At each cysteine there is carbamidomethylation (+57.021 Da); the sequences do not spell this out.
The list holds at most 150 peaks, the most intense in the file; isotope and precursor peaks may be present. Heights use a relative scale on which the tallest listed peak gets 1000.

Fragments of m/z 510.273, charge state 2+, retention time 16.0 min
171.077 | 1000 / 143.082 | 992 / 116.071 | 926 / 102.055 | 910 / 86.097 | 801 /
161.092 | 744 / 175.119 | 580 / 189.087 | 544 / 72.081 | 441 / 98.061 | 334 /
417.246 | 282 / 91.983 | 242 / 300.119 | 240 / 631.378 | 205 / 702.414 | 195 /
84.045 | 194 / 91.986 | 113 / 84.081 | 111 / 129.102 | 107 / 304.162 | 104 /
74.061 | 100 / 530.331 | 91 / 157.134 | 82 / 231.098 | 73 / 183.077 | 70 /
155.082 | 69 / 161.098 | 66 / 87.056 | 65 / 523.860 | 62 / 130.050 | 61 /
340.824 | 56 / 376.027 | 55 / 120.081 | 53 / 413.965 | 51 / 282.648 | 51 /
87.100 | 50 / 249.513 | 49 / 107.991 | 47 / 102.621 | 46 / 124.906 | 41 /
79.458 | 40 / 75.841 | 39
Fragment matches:
m/z 171.077: b2-H2O
m/z 102.055: immonium E
m/z 86.097: immonium L/I
m/z 161.092: a2
m/z 175.119: y1
m/z 189.087: b2
m/z 417.246: y3
m/z 300.119: b3-H2O
m/z 631.378: y5
m/z 702.414: y6
m/z 84.045: immonium E-H2O
m/z 304.162: y2
m/z 74.061: immonium T
m/z 530.331: y4
m/z 231.098: int(TE)
m/z 87.100: immonium L/I 13C
Candidate: STEATLLER
Confidence: 0.99
Alternative assignments: none
Modifications: none
Formula: C42H74N12O17
Bonds covered: 7 of 8
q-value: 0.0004
Measured neutral mass: 1018.531 Da
Order not fixed by the main ion series: S1-T2

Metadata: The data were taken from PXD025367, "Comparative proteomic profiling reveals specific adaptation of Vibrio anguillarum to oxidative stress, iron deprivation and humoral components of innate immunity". The sample was obtained from Vibrio anguillarum. Protein digestion was performed with trypsin. MS instrument: Q Exactive | fragmentation: HCD.